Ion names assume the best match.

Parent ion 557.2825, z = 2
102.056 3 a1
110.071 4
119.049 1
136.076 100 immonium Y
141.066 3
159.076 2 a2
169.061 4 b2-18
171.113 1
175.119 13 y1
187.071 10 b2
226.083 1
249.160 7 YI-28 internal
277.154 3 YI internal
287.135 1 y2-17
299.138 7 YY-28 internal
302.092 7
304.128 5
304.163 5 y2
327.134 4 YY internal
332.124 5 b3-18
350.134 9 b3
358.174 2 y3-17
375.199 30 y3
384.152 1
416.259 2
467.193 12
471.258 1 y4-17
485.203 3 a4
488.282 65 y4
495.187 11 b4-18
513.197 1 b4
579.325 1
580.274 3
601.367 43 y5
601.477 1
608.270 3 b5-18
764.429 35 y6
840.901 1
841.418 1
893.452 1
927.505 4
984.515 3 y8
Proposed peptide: EGYYILAER
Reliability: 0.99
Formula: C51H76N12O16
Error: +0.2 ppm
Explained intensity: 88%
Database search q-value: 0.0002
Observed mass: 1112.550 Da

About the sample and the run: The sample was obtained from Arabidopsis thaliana. The sample: strain: Columbia-0; genotype: wild type. Digestion enzyme: trypsin. MS/MS on Q Exactive HF, fragmentation by HCD.